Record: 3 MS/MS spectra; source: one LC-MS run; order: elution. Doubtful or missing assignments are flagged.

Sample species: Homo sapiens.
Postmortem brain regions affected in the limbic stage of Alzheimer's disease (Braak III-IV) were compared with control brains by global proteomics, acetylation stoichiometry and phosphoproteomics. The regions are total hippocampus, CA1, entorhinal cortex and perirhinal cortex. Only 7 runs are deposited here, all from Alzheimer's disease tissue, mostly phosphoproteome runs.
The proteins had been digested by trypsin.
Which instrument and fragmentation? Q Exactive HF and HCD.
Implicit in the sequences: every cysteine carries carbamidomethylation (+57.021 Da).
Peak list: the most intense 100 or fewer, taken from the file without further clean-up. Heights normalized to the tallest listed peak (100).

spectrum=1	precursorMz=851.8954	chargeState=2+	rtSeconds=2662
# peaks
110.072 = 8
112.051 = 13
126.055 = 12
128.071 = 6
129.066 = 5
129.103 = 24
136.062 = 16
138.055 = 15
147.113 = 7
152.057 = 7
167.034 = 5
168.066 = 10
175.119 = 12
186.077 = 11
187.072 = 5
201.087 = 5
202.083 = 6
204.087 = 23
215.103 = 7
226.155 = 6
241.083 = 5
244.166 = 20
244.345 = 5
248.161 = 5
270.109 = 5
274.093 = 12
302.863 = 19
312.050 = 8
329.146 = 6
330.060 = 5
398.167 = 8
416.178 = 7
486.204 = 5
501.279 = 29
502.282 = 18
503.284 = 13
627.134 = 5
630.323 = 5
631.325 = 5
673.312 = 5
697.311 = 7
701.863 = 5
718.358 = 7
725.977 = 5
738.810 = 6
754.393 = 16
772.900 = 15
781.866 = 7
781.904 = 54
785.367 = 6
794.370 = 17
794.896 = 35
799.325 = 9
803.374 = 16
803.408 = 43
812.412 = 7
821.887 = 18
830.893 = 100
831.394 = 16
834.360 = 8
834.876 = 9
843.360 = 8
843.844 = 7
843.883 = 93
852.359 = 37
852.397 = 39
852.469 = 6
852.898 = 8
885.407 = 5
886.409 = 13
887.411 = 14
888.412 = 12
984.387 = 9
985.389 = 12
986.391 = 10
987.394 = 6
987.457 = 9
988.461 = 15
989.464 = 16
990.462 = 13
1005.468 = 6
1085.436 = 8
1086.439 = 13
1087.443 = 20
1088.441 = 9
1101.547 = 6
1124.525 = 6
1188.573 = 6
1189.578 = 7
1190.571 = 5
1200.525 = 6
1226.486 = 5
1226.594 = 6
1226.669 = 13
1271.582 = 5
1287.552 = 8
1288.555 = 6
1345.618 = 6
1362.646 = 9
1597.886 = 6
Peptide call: not identified

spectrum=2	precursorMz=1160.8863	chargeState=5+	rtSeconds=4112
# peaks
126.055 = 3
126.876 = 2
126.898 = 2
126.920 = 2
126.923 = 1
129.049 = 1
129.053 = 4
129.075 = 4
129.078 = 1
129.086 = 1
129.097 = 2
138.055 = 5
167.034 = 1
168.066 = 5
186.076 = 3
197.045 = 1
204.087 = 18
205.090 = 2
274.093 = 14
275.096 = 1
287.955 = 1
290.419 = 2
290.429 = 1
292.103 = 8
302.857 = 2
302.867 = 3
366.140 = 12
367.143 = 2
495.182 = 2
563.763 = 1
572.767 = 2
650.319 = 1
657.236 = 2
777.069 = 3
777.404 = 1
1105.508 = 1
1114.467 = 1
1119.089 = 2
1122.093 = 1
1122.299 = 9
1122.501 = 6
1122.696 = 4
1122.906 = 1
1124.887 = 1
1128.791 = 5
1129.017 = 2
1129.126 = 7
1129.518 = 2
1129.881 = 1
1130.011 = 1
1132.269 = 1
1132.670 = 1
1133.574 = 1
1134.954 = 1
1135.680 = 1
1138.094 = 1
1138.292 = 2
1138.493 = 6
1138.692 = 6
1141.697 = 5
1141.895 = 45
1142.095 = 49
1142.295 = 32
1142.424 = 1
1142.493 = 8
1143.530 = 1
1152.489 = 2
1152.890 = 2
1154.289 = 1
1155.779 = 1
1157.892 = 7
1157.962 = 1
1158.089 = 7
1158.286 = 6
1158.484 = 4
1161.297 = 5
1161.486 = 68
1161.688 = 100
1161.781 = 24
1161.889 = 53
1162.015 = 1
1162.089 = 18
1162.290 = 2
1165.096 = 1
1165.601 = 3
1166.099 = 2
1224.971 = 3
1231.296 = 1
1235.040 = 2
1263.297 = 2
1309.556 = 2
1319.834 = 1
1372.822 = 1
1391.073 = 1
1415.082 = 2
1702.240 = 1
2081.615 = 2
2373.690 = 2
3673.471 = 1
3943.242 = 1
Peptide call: no reliable match

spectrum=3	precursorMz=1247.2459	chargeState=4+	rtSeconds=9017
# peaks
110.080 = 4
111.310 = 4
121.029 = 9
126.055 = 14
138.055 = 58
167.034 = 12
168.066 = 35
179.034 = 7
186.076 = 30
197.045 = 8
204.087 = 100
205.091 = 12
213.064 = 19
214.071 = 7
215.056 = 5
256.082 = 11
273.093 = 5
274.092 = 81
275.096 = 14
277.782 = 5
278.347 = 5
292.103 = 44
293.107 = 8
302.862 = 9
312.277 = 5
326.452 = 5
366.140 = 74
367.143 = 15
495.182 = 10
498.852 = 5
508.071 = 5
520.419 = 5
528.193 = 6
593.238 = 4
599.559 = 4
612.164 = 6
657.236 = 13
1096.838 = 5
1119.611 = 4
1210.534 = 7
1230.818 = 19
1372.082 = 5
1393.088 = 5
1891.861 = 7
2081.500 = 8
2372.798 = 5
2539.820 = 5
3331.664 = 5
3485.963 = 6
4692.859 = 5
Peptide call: no peptide assigned